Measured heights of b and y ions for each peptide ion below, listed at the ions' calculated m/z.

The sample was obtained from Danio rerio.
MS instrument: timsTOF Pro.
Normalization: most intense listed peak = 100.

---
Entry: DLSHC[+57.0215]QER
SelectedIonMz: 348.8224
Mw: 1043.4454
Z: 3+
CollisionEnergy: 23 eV
x: [227.1082, 296.6290, 304.1616, 365.1585, 371.1529, 408.6745, 432.2201, 435.6742, 465.2165, 592.2508, 613.2399, 729.3097, 816.3417]
h: [7, 2, 5, 25, 3, 22, 15, 11, 8, 100, 5, 5, 9]
annotation: ["b4(2+)", "y4(2+)", "y2", "y5(2+)", "b6(2+)", "y6(2+)", "y3", "b7(2+)", "y7(2+)", "y4", "b5", "y5", "y6"]

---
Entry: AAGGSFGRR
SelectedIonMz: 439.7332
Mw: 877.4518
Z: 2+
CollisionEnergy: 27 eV
x: [257.1244, 331.2201, 344.1565, 388.2415, 535.3099, 622.3420, 679.3634, 704.3475, 736.3849, 807.4220]
h: [27, 28, 23, 18, 18, 13, 28, 29, 100, 16]
annotation: ["b4", "y2", "b5", "y3", "y4", "y5", "y6", "b8", "y7", "y8"]

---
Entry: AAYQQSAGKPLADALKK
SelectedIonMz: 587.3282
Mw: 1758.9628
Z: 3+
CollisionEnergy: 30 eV
x: [275.2078, 306.1448, 428.2686, 434.2034, 459.3289, 492.3160, 520.8268, 556.3453, 562.2620, 574.3559, 599.8613, 645.3930, 649.2940, 663.8906, 720.3311, 727.9199, 758.4771, 777.3526, 809.4516, 844.9702, 855.5298, 905.4476, 983.6248, 1040.6462, 1198.7155, 1301.6484]
h: [57, 36, 64, 14, 29, 59, 46, 90, 55, 55, 100, 59, 45, 14, 49, 57, 30, 35, 13, 77, 45, 13, 30, 13, 57, 26]
annotation: ["y2", "b3", "y8(2+)", "b4", "y4", "y9(2+)", "y10(2+)", "y11(2+)", "b5", "y5", "y12(2+)", "y6", "b6", "y13(2+)", "b7", "y14(2+)", "y7", "b8", "y15(2+)", "y16(2+)", "y8", "b9", "y9", "y10", "y12", "b13"]

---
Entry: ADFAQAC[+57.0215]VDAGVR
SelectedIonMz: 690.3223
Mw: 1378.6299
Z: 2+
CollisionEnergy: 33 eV
x: [274.1874, 331.2088, 334.1397, 402.2459, 405.1768, 517.2729, 533.2354, 604.2726, 616.3413, 764.3032, 776.3719, 847.4091, 863.3716, 975.4677, 1046.5048, 1193.5731]
h: [46, 99, 100, 70, 47, 45, 41, 17, 59, 21, 87, 88, 41, 17, 18, 10]
annotation: ["y2", "y3", "b3", "y4", "b4", "y5", "b5", "b6", "y6", "b7", "y7", "y8", "b8", "y9", "y10", "y11"]

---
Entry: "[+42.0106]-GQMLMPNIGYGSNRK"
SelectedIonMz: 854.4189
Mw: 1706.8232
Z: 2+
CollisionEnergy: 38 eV
x: [504.2889, 561.3104, 724.3737, 781.3951, 814.3586, 894.4792, 1008.5221, 1105.5748, 1236.6154, 1349.6995]
h: [11, 87, 46, 31, 29, 27, 12, 100, 52, 30]
annotation: ["y4", "y5", "y6", "y7", "b7", "y8", "y9", "y10", "y11", "y12"]